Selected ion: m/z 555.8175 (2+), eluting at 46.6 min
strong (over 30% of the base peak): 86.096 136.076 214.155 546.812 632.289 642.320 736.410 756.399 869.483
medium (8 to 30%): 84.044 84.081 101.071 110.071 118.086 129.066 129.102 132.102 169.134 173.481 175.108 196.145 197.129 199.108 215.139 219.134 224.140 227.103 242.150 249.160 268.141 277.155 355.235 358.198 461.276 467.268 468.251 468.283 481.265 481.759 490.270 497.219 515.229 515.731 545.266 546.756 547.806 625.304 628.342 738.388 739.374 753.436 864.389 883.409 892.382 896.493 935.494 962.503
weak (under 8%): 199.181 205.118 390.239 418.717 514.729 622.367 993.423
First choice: QLIQRNPEI 0.99
PTMs: none; Error: +1.0 ppm; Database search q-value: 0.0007; Observed mass: 1109.620 Da
Ion assignments: 132.102 -> y1, 358.198 -> y3, 628.342 -> y5, 756.399 -> y6, 869.483 -> y7, 242.150 -> b2, 355.235 -> b3, 753.436 -> b6, 490.270 -> b8²⁺, 738.388 -> y6-H2O, 739.374 -> y6-NH3, 224.140 -> b2-H2O, 622.367 -> b5-NH3, 736.410 -> b6-NH3, 962.503 -> b8-NH3, 481.265 -> b8-H2O²⁺, 481.759 -> b8-NH3²⁺, 101.071 -> a1, 214.155 -> a2, 546.812 -> prec-H2O²⁺, 199.108 -> int PE-CO, 227.103 -> int PE, 84.044 -> immonium E-H2O, 86.096 -> immonium L/I

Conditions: Source species: Homo sapiens. No enzymatic digestion preceded the measurement of these peptides. How were the spectra acquired? On Orbitrap Fusion, using HCD.